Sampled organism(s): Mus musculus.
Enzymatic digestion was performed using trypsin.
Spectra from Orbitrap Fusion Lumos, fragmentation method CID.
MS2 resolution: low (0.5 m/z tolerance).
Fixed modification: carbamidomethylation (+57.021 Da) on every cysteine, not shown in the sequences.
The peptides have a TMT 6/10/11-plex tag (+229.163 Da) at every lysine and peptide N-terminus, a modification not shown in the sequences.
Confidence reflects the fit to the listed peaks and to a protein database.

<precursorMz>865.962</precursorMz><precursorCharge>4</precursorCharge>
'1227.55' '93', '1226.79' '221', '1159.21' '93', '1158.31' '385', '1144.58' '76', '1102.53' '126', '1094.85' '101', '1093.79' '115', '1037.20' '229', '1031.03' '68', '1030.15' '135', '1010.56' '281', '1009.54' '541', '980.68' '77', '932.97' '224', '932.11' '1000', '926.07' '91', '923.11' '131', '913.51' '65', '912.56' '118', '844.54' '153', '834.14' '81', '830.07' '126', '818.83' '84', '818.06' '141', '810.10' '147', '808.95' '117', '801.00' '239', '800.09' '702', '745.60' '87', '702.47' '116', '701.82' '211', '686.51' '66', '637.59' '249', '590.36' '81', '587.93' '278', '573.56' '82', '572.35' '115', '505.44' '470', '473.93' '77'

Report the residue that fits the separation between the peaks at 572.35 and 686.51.
The gap is 114.16, which matches asparagine (N), residue mass 114.04.

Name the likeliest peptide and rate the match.
KTEEVEVESEEDPILEHPPENPVK
ID confidence: almost certain, 99%
Alternatives: none

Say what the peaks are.
ion	m/z
b4^2	473.93
y7^2	505.44
y3	572.35
b6^2	587.93
b7^2	637.59
y4	686.51
b8^2	701.82
b9^2	745.60
y12^2	800.09
b10^2	810.10
y6	912.56
y6+i	913.51
b12-H2O^2	923.11
b20^3	926.07
b12^2	932.11
b13^2	980.68
y7	1009.54
y7+i	1010.56
y16^2	1030.15
b14^2	1037.20
b15^2	1093.79
y18^2	1144.58
b16^2	1158.31
b17^2	1226.79

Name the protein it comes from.
Protein IMPACT (Impact, O55091), residues 129 to 152.

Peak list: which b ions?
b4, b6, b7, b8, b9, b10, b12, b13, b14, b15, b16, b17 and b20.